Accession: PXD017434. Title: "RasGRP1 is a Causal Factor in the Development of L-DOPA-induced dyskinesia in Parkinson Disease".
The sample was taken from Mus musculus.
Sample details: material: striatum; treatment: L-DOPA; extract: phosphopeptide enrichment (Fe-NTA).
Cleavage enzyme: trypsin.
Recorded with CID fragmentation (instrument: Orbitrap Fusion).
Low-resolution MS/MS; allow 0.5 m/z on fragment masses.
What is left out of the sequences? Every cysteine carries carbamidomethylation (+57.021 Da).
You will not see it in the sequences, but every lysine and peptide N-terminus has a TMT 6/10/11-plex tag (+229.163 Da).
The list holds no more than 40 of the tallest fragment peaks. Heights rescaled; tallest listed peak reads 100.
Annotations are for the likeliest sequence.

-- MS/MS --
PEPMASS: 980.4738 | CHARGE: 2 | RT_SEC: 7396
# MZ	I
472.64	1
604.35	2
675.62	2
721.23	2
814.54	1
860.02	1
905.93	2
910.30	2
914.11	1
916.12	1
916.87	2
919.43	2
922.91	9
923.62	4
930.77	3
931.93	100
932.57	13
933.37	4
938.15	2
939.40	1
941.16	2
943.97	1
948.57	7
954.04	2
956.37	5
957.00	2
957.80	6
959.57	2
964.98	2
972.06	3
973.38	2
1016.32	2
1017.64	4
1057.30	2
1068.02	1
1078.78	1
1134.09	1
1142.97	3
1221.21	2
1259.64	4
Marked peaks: 604.35 y6+ | 923.62 y9-H2O+ | 931.93 parent-H3PO4++ | 932.57 b6+ | 1017.64 y11-H3PO4+
Proposed peptides:
- EQLMNSSLGS(+79.97)GTASLR [0.35]
- EQLMNSS(+79.97)LGSGTASLR [0.20]
- EQLMNS(+79.97)SLGSGTASLR [0.15]
- EQLMNSSLGSGTAS(+79.97)LR [0.10]
The doubt is over which residue is modified.
Protein: Disks large homolog 4 (Dlg4, Q62108); Organism: Mus musculus